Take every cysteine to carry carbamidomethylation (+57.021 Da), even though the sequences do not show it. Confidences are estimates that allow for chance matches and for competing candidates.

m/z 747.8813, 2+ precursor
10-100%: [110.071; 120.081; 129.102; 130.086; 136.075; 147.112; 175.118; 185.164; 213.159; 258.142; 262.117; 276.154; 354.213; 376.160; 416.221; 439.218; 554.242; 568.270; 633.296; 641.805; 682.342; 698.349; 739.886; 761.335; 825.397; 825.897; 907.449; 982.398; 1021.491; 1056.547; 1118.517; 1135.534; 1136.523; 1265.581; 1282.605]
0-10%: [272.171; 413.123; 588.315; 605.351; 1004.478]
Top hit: VIFNNPQKDYEK
Certainty: secure, 99%
Chemical formula: C68H103N17O21; Calculated mass: 1493.7514 Da; Precursor mass error: -2.3 ppm; Intensity explained: 82%; Source protein: NADH dehydrogenase [ubiquinone] 1 beta subcomplex subunit 5, mitochondrial (100120964, A0A7M6UFS4); Precursor neutral mass: 1493.748 Da; Stretches of unproven order: P6-Q7
Peak labels: 147.112 is y(1); 276.154 is y(2); 439.218 is y(3); 554.242 is y(4); 682.342 is y(5); 907.449 is y(7); 1021.491 is y(8); 1135.534 is y(9); 568.270 is y(9)^2; 1282.605 is y(10); 641.805 is y(10)^2; 698.349 is y(11)^2; 213.159 is b(2); 588.315 is b(5); 1056.547 is b(9); 129.102 is y(1)-H2O; 130.086 is y(1)-NH3; 258.142 is y(2)-H2O; 1004.478 is y(8)-NH3; 1118.517 is y(9)-NH3; 1265.581 is y(10)-NH3; 633.296 is y(10)-NH3^2; 185.164 is a(2); 262.117 is FN internal; 354.213 is PQK internal; 376.160 is FNN internal; 120.081 is Imm-F; 136.075 is Imm-Y

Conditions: Organism(s): Nasonia vitripennis. The proteins were cleaved with trypsin. Instrument = Q Exactive HF.